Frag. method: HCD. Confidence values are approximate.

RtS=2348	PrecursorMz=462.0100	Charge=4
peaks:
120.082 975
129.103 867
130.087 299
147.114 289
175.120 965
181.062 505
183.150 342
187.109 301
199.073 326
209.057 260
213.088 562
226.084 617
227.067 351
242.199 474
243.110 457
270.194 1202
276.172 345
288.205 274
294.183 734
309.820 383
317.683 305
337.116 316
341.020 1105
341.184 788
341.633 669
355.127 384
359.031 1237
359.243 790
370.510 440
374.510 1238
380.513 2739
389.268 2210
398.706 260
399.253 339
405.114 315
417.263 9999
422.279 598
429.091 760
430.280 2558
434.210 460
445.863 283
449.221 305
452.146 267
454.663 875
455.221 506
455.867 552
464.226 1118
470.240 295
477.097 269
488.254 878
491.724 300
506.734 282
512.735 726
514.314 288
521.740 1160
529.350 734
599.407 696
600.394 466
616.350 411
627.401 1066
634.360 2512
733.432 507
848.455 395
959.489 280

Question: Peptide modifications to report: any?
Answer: Negative.

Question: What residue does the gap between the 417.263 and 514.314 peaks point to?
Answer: Gap 97.051: proline (P), residue mass 97.053.

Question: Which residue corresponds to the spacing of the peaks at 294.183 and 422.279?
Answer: The gap is 128.096, which matches lysine (K), residue mass 128.095.

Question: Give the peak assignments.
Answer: y1 = 147.114 | y2 = 294.183 | y3 = 422.279 | y5 = 634.360 | y5 2+ = 317.683 | y6 = 733.432 | y7 = 848.455 | b2 = 270.194 | b3 = 417.263 | b4 = 514.314 | b5 = 627.401 | y1-H2O = 129.103 | y1-NH3 = 130.087 | y2-H2O = 276.172 | y5-H2O = 616.350 | y8-NH3 = 959.489 | b3-H2O = 399.253 | a2 = 242.199 | a3 = 389.268 | a5 = 599.407 | internal PD = 213.088 | internal NQ = 243.110 | internal PDK = 341.184 | internal PDKF = 488.254 | immonium F = 120.082

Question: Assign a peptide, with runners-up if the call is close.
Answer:
  RLFPLNQQDVPDKFK (confidence 99%)

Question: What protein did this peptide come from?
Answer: Translation initiation factor eIF2B subunit alpha (EIF2B1, Q14232), residues 237 to 251.

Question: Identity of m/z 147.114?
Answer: For m/z 147.114, the assignment is y1: the last residue (K), charge 1+.